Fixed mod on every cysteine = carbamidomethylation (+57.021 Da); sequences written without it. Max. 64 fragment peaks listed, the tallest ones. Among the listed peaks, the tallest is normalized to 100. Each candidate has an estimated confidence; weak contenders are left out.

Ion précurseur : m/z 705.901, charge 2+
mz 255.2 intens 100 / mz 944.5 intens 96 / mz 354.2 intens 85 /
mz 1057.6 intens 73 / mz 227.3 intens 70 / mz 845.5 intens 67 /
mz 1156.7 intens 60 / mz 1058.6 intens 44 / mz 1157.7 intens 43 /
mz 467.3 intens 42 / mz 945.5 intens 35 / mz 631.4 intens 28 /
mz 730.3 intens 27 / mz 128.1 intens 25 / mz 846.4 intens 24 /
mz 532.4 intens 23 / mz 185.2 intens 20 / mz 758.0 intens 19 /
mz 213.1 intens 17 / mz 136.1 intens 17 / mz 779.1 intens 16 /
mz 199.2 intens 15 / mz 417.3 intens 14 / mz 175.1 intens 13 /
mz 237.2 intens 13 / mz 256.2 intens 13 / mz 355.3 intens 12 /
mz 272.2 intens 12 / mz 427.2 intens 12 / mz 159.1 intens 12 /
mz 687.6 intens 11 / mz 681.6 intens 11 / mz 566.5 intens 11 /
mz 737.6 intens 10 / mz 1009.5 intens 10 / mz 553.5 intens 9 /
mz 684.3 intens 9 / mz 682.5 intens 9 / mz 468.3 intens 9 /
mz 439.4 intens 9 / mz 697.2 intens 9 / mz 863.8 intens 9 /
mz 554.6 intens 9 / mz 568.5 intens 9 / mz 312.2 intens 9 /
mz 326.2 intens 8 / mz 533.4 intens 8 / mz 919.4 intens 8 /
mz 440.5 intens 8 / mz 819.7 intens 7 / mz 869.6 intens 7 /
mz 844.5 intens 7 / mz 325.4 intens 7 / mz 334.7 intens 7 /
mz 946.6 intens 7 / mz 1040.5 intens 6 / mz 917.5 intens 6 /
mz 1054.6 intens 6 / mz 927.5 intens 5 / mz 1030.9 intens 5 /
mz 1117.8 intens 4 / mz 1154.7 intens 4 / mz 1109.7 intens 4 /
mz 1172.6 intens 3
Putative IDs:
#1 (ac)-LVVIVDVVDQNR	highly likely
Molecular formula: C62H107N17O20; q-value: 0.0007; Measured neutral mass: 1409.787 Da; Stretches of unproven order: L1-V2, Q10-N11
Assigned peaks: 128.1 [a1], 175.1 [y1], 227.3 [a2], 237.2 [b2-H2O], 255.2 [b2], 272.2 [y2-NH3], 326.2 [a3], 354.2 [b3], 355.3 [b3 isotope], 417.3 [y3], 439.4 [a4], 467.3 [b4], 468.3 [b4 isotope], 532.4 [y4], 533.4 [y4 isotope], 566.5 [b5], 631.4 [y5], 681.6 [b6], 697.2 [prec-H2O++], 730.3 [y6], 845.5 [y7], 846.4 [y7 isotope], 927.5 [y8-NH3], 944.5 [y8], 945.5 [y8 isotope], 1040.5 [y9-NH3], 1057.6 [y9], 1058.6 [y9 isotope], 1156.7 [y10], 1157.7 [y10 isotope]

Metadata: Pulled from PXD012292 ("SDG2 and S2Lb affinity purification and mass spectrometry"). Origin (species): Arabidopsis thaliana. Sample conditions: material: seedlings; time: 10 days old. Enzymatic digestion was performed using trypsin. Tandem mass spectra were obtained on Orbitrap Fusion. Fragments were measured at unit resolution, so match them within 0.5 m/z.